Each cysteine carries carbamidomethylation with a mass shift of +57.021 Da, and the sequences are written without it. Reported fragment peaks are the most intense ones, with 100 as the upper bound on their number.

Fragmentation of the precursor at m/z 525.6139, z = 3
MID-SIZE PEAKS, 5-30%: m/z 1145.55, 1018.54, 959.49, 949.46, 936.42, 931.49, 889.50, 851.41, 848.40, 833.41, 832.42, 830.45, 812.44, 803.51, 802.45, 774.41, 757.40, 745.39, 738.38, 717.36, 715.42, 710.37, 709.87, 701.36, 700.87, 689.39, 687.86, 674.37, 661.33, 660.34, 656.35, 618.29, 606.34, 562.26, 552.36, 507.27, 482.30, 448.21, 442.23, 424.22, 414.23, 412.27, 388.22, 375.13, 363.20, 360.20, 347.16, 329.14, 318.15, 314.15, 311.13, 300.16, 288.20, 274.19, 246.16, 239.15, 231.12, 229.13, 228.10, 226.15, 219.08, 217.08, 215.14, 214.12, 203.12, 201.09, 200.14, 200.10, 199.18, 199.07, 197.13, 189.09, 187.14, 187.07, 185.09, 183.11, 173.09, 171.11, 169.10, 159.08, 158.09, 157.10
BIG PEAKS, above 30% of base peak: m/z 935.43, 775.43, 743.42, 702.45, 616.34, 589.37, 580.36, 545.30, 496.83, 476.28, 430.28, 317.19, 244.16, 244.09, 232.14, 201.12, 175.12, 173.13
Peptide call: GVVRPAYSEADIAAR (confidence 99%)
PTMs: none; Elemental formula: C68H111N21O22; Theoretical neutral mass: 1573.8213 Da; Share of listed intensity explained: 34%; Cleavages seen: 12 of 14; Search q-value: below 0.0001; Protein: Amidase, hydantoinase/carbamoylase family (SPO3304, Q5LNA8); Location: 26-40; Species: Ruegeria pomeroyi; Observed mass: 1573.820 Da; Order not fixed by the main ion series: G1-V2, P5-A6
Ions assigned:
- 157.10: b2
- 158.09: y1-NH3
- 175.12: y1
- 229.13: y2-NH3
- 246.16: y2
- 317.19: y3
- 412.27: b4
- 430.28: y4
- 545.30: y5
- 552.36: a6
- 580.36: b6
- 616.34: y6
- 660.34: y12++
- 700.87: b14++
- 701.36: y13-NH3++
- 709.87: y13++
- 710.37: y13++ isotope
- 715.42: a7
- 743.42: b7
- 745.39: y7
- 802.45: a8
- 812.44: b8-H2O
- 830.45: b8
- 832.42: y8
- 931.49: a9
- 959.49: b9
- 1145.55: b11

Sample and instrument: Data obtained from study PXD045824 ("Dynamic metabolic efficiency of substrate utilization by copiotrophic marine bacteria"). The study's record names Alteromonas macleodii and Ruegeria pomeroyi DSS-3. Experimental condition: strain: DSS-3; material: cells; medium: acetate. enzyme=trypsin. The peptides were measured on Orbitrap Fusion.